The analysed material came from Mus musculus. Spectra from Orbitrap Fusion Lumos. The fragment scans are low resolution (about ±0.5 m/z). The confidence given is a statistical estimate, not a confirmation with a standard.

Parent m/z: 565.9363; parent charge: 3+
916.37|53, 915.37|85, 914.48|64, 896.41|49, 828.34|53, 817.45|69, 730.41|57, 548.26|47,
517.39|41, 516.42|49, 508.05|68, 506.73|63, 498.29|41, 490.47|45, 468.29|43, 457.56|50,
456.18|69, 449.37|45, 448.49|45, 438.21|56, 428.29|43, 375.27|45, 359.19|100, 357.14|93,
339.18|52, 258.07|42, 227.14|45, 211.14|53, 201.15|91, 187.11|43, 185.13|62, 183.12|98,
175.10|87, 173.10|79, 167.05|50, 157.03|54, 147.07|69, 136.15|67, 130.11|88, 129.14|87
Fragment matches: 175.10: y1 +R | 359.19: y3 +PS | 828.34: y8 | 915.37: y9 +S | 506.73: y10^2 +P | 201.15: b2 +VT | 375.27: b4 +SS | 183.12: b2-H2O | 173.10: a2 | 916.37: y9 13C
Leading candidate: VTSSVPLPSGGTSS[+79.9663]PSR
ID confidence: strong, 90%
Other candidates: VTSSVPLPSGGTS[+79.9663]SPSR [very weak, 5%]
PTMs: phosphorylation on S14 | Molecular formula: C67H115N20O29P | Calculated mass: 1694.7876 Da | Mass error: -0.3 ppm | Matched intensity: 31% | Source protein: Sorting nexin-17 (Snx17, Q8BVL3) | Location: 323-339 | Species: Mus musculus | Order not fixed by the main ion series: V1-T2, V5-L7, G10-S14, P15-S16